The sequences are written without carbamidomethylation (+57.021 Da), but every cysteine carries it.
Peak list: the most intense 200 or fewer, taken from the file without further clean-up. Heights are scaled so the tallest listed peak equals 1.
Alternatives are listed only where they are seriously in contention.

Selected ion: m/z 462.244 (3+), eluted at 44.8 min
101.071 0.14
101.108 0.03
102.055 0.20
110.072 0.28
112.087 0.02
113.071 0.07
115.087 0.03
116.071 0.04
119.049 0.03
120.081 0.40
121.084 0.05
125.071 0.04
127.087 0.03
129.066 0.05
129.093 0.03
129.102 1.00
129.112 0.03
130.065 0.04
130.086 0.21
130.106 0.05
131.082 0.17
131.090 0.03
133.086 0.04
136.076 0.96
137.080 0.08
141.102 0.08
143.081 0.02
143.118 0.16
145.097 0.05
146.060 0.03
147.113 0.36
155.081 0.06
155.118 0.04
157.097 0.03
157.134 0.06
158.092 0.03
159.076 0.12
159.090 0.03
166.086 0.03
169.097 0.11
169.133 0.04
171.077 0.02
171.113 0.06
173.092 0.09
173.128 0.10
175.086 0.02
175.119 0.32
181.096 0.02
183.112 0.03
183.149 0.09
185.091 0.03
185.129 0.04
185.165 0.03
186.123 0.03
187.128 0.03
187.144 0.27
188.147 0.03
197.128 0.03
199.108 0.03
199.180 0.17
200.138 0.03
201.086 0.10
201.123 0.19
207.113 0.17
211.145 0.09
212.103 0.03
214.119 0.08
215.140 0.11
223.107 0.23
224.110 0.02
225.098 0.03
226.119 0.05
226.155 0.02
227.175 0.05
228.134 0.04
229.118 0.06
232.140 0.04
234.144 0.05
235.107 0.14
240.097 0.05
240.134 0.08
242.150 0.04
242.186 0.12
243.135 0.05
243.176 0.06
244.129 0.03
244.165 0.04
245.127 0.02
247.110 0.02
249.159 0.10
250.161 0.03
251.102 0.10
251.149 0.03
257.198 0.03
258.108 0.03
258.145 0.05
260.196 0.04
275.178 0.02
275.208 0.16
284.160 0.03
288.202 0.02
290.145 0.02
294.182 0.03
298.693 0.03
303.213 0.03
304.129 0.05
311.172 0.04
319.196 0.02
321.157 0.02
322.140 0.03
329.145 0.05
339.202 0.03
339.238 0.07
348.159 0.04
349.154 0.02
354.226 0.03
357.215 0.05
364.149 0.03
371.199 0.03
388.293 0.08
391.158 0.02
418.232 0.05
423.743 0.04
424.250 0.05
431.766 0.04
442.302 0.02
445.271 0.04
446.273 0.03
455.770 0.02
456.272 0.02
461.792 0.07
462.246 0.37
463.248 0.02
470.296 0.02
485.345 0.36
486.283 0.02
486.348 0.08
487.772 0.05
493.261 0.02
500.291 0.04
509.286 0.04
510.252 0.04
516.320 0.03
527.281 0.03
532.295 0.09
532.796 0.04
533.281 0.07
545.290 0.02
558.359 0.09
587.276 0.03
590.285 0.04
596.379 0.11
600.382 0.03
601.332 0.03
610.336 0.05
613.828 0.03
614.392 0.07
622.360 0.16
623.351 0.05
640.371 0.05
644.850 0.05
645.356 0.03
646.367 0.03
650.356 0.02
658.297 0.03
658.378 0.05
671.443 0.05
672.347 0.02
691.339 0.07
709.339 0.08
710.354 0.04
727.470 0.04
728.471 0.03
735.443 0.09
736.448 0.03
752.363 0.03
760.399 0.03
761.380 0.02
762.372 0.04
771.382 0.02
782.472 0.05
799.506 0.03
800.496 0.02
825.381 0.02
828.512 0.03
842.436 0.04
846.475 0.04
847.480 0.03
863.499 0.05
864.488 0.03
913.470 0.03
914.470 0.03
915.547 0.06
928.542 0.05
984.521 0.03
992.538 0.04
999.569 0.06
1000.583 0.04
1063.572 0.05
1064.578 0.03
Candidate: ASYAEQLSM[Oxidation]LKK (confidence 99%)
Elemental formula: C60H101N15O20S; Calculated mass: 1383.7068 Da; Explained intensity: 36%; Backbone bonds with an ion: 9 of 11; Protein's organism: Homo sapiens; Stretches of unproven order: A1-S2, S8-M9
Identified fragments: Imm-Q at 101.071 | Imm-K at 101.108 | Imm-E at 102.055 | y1-H2O at 129.102 | y1-NH3 at 130.086 | a2 at 131.082 | y1-NH3 M+1 at 131.090 | Imm-Y at 136.076 | Imm-Y M+1 at 137.080 | y1 at 147.113 | b2 at 159.076 | y2-H2O at 257.198 | y2 at 275.208 | b3-H2O at 304.129 | b3 at 322.140 | internal AEQ at 329.145 | internal LSM[Oxidation] at 348.159 | internal YAE at 364.149 | y3 at 388.293 | y7-NH3++ at 423.743 | precursor+++ at 462.246 | y8-H2O++ at 487.772 | y9++ at 532.295 | y9++ M+1 at 532.796 | y5-CH4SO at 558.359 | y10++ at 613.828 | y5 at 622.360 | y6-CH4SO at 671.443 | y6 at 735.443 | y6 M+1 at 736.448 | y7-CH4SO at 799.506 | y7-NH3 at 846.475 | y7-NH3 M+1 at 847.480 | y7 at 863.499 | y8-CH4SO at 928.542 | y8 at 992.538 | y9 at 1063.572 | y9 M+1 at 1064.578

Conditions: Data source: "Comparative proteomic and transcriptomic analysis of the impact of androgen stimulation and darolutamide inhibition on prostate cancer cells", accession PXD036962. This one is from Homo sapiens. The proteins had been digested by trypsin. The measurements used Q Exactive Plus as the mass spectrometer and HCD for fragmentation.